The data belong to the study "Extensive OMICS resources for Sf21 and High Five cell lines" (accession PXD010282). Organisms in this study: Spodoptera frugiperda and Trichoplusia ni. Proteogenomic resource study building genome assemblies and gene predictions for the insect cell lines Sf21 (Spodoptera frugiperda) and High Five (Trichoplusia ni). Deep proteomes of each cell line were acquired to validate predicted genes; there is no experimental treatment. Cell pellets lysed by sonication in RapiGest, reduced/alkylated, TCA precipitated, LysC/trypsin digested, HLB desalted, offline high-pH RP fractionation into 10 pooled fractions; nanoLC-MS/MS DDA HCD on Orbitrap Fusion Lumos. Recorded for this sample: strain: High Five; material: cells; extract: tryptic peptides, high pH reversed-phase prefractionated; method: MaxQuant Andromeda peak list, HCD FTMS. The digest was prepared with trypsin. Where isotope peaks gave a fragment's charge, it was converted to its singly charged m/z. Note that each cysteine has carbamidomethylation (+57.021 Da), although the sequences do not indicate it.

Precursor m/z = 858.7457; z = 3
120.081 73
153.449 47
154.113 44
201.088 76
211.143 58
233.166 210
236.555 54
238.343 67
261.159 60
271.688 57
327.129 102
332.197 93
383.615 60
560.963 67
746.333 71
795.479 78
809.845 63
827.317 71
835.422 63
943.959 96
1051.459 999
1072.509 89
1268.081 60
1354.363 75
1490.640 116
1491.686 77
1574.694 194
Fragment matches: y11 = 1051.459; y15 = 1490.640; b2 = 261.159; b3 = 332.197; a2 = 233.166; internal-AE = 201.088; internal-PL = 211.143; internal-NPD = 327.129; imm(F) = 120.081
Call: LFAELDPLANPDNLPGSNSSHSHAA
ID confidence: 60%
Observed mass: 2573.215 Da